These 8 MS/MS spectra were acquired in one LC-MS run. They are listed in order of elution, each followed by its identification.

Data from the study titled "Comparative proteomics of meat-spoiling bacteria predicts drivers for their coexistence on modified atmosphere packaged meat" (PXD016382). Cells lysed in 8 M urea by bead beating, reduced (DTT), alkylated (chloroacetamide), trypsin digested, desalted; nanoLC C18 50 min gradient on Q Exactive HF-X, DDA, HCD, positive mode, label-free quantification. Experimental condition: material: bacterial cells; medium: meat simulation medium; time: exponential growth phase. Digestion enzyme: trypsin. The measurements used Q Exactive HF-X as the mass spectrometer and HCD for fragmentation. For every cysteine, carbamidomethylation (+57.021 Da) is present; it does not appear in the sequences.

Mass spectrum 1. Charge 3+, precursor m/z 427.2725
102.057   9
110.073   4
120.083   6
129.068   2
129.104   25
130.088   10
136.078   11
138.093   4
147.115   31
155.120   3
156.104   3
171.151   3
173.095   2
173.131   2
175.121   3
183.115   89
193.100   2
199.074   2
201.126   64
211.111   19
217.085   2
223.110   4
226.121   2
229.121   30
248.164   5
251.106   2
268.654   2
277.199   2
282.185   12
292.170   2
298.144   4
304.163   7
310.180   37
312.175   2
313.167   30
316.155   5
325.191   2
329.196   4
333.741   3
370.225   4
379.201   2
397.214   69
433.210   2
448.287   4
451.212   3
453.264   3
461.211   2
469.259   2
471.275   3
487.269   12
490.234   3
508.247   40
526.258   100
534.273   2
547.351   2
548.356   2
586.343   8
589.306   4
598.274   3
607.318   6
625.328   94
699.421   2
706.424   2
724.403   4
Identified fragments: b2++ at 129.104, y1 at 175.121, y3 at 329.196, y5-H2O at 469.259, y5 at 487.269, y6 at 586.343, y7 at 699.421
Peptide matches: {"KKPQVLVGTPGR": "90%"}
Modifications: none | Source protein: ATP-dependent helicase (BTBSAS_10292, A0A1D2L254) | Protein positions: 114-125 | Precursor neutral mass: 1278.796 Da

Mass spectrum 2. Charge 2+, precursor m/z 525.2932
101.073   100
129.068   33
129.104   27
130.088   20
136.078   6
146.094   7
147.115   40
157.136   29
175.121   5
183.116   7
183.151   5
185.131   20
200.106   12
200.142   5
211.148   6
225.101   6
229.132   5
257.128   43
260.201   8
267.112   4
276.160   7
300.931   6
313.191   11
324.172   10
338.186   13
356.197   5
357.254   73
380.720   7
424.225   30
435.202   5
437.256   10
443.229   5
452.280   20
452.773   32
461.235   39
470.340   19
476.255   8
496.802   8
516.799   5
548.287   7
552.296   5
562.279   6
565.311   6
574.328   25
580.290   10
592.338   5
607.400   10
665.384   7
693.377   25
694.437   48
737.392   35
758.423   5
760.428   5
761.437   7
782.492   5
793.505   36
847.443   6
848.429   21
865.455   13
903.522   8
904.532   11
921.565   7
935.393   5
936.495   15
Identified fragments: imm(Q) at 101.073, y1-H2O at 129.104, y1-NH3 at 130.088, imm(Y) at 136.078, y1 at 147.115, a2 at 157.136, b2 at 185.131, y2 at 276.160, b3 at 313.191, y7-H2O++ at 424.225, y4-H2O at 443.229, b4 at 476.255, y5 at 574.328, y6 at 737.392, y7-H2O at 847.443, y7-NH3 at 848.429, y7 at 865.455, y8 at 936.495
Peptide matches: {"LAQYIGQEK": "99%"}
Modifications: none | Source protein: Holliday junction branch migration complex subunit RuvB (ruvB, A0A1D2KC19) | Protein positions: 26-34 | Precursor neutral mass: 1048.572 Da
Apparently also in the isolation window: GAQVSHLPLK (2+, m/z 525.32): b2 at 129.068, b3 at 257.128, y2 at 260.201, b4 at 356.197, y3 at 357.254, y4 at 470.340, b6 at 580.290, y5 at 607.400, b7 at 693.377, y6 at 694.437, y7 at 793.505, b9 at 903.522, y8 at 921.565

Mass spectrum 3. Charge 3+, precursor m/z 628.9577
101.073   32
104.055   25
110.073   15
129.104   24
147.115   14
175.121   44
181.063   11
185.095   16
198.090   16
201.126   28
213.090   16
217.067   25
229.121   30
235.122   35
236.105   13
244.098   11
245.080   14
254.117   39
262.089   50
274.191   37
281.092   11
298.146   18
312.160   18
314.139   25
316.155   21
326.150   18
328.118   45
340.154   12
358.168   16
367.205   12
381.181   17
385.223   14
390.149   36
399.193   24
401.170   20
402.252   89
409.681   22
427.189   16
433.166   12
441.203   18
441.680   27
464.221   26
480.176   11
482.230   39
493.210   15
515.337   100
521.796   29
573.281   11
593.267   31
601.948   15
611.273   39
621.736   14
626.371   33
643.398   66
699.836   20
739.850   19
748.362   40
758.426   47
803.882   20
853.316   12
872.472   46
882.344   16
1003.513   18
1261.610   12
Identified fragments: imm(Q) at 101.073, imm(M) at 104.055, imm(H) at 110.073, y1 at 175.121, b2-CH4SO at 198.090, internal PH at 235.122, internal DQ at 244.098, b2 at 262.089, y2 at 274.191, b3-CH4SO at 326.150, y3-NH3 at 385.223, b3 at 390.149, y3 at 402.252, b7-NH3++ at 433.166, b7++ at 441.680, internal PHEE at 493.210, y4 at 515.337, b10++ at 621.736, y5-NH3 at 626.371, y5 at 643.398, y11++ at 699.836, y12-NH3++ at 739.850, y12++ at 748.362, y6 at 758.426, y13-NH3++ at 803.882, y7 at 872.472, y8 at 1003.513, y10 at 1261.610
Peptide matches: {"M[+15.9949]NQPHEEMNDQLQVR": "99%"}
Modifications: oxidation on M1 | Source protein: Lysine--tRNA ligase (lysS, A0A291BXU3) | Protein positions: 10-24 | Precursor neutral mass: 1883.851 Da

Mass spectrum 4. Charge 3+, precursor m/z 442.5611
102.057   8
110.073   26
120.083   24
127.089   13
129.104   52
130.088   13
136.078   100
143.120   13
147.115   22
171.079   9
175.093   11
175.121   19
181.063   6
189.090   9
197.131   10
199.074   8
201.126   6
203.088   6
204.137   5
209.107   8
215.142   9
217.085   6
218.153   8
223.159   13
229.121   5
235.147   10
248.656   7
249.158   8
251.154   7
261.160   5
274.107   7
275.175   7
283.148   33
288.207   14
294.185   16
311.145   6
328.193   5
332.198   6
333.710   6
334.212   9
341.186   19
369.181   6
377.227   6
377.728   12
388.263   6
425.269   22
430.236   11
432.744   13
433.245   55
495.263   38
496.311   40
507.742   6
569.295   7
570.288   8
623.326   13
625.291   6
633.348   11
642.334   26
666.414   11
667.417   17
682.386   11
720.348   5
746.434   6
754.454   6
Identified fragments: a1 at 102.057, imm(H) at 110.073, imm(F) at 120.083, y1-NH3 at 130.088, y1 at 147.115, a2 at 215.142, y2 at 294.185, b9-H2O++ at 507.742, b5-H2O at 570.288, y5 at 625.291, y6-H2O at 720.348
Peptide matches: {"EIAHHITDDFK": "85%"}
Modifications: none | Source protein: Cof-type HAD-IIB family hydrolase (BTBSAS_40132, A0A1D2KMY5) | Protein positions: 233-243 | Precursor neutral mass: 1324.661 Da

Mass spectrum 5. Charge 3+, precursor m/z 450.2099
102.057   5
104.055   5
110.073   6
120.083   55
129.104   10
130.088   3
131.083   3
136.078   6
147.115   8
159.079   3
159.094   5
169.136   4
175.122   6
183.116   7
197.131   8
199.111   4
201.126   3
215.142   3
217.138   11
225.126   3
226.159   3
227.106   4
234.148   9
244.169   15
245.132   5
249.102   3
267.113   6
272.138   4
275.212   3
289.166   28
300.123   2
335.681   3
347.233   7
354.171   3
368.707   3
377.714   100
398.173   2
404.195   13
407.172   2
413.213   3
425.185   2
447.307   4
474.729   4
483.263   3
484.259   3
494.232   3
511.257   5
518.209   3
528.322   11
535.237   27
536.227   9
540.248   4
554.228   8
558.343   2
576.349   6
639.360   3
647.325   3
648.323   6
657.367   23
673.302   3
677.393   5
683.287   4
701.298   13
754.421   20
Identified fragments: a1 at 102.057, imm(M) at 104.055, imm(H) at 110.073, imm(F) at 120.083, y1 at 175.122, b2-H2O at 249.102, b2 at 267.113, y2-NH3 at 272.138, y2 at 289.166, y3 at 404.195, b4-H2O at 407.172, b4 at 425.185, y4-NH3 at 518.209, y4 at 535.237, b5 at 554.228, y5 at 648.323, a6 at 673.302, b6-H2O at 683.287, b6 at 701.298
Peptide matches: {"EHGTEFLMDNR": "99%"}
Modifications: none | Precursor neutral mass: 1347.608 Da

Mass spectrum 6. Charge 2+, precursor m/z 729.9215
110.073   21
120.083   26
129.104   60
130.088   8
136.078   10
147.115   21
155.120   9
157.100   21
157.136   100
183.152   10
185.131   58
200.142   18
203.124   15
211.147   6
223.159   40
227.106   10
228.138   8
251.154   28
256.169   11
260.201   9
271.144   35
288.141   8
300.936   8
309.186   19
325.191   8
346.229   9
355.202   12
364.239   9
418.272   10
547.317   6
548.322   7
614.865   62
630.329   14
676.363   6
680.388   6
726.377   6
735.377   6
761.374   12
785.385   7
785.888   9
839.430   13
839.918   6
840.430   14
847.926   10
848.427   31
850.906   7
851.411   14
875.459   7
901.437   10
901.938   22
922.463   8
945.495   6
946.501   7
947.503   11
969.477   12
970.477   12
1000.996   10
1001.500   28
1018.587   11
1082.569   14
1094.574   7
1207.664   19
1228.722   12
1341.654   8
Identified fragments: imm(F) at 120.083, y1-H2O at 129.104, y1-NH3 at 130.088, y1 at 147.115, a2 at 203.124, y2 at 260.201, y11++ at 614.865, y12++ at 680.388, y9 at 1018.587, y11 at 1228.722
Peptide matches: {"VMPIFGTRPEAIK": "90%"}
Modifications: none | Precursor neutral mass: 1457.828 Da
Apparently also in the isolation window: AIASFPEKEEIEYEEGTIK (3+, m/z 728.37): b2 at 185.131, b3 at 256.169, y4 at 418.272, y5 at 547.317, y6 at 676.363, y7 at 839.430

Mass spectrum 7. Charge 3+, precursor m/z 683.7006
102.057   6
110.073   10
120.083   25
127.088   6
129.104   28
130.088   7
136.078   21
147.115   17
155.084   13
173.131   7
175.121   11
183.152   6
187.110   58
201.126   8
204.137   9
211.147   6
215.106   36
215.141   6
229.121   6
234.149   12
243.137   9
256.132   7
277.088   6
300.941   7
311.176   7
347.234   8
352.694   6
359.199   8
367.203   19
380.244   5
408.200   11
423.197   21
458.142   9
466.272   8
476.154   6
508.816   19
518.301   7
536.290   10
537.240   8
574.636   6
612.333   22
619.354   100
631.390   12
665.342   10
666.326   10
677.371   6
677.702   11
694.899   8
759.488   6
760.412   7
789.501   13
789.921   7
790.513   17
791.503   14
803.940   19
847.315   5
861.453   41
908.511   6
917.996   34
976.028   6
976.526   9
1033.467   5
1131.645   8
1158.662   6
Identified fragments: imm(E) at 102.057, y1 at 175.121, a2 at 187.110, b2 at 215.106, y6++ at 380.244, y9++ at 508.816, y4 at 518.301, y15+++ at 574.636, y16+++ at 612.333, y5 at 631.390, p-H2O+++ at 677.702, y12++ at 694.899, y6 at 759.488, y14++ at 803.940, y15++ at 861.453, y16++ at 917.996, b9 at 1033.467, y10 at 1131.645
Peptide matches: {"DVIDSMEKDSGIKLETLR": "99%"}
Modifications: none | Source protein: Glycerol kinase (glpK, A0A1D2L4W1) | Protein positions: 390-407 | Precursor neutral mass: 2048.080 Da

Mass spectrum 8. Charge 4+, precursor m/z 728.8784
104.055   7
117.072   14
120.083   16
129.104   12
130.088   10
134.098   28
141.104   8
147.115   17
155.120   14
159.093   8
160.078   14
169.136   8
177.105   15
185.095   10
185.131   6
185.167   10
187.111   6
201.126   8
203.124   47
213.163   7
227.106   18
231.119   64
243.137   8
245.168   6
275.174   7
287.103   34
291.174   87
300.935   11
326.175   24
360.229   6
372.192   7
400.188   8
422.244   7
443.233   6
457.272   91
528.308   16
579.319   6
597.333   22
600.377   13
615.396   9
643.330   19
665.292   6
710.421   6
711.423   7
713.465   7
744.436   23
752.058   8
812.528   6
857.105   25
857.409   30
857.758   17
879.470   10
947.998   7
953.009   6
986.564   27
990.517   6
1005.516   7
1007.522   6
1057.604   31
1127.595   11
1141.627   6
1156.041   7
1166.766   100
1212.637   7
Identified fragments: imm(M) at 104.055, imm(F) at 120.083, y1-H2O at 129.104, y1-NH3 at 130.088, y1 at 147.115, imm(W) at 159.093, a2 at 203.124, b2 at 231.119, y19+++ at 752.058, y22+++ at 857.105, y16++ at 953.009, y19++ at 1127.595, y10 at 1141.627
Peptide matches: {"VMIPSMPDHPFVYWATTNHVSELLK": "90%"}
Modifications: none | Source protein: Cardiolipin synthase (clsA, A0A2X0S7H1) | Protein positions: 368-392 | Precursor neutral mass: 2911.484 Da